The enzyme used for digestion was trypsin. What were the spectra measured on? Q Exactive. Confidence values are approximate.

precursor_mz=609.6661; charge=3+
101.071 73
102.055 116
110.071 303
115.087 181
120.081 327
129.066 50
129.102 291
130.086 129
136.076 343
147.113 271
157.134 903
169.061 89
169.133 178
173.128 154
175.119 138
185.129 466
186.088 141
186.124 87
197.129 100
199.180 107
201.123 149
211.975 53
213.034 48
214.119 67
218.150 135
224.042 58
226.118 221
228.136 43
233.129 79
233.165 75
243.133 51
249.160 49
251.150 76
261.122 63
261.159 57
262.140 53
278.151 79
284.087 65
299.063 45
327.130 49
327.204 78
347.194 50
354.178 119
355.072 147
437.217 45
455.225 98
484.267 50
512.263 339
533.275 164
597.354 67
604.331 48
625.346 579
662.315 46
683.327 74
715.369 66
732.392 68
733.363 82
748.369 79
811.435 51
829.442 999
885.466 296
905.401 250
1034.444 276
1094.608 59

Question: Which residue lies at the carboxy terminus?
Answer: That is lysine (K).

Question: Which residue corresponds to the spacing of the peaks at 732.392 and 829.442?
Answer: Measured gap 97.050 versus residue mass 97.053: a match to proline (P).

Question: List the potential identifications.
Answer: GGFIHIPYIPQQTIDK (prob. 99%)

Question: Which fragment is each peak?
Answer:
mz,ion
101.071,imm. Q
110.071,imm. H
120.081,imm. F
129.102,y1-H2O
130.086,y1-NH3
136.076,imm. Y
147.113,y1
262.140,y2
354.178,internal-PQQ
455.225,internal-PQQT
484.267,a5
512.263,b5
597.354,a6
604.331,y5
625.346,b6
715.369,y6-NH3
732.392,y6
811.435,y7-H2O
829.442,y7
885.466,b8

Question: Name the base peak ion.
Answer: m/z: 829.442 | Ion: y7 | Description: the last 7 residues (PQQTIDK), charge 1+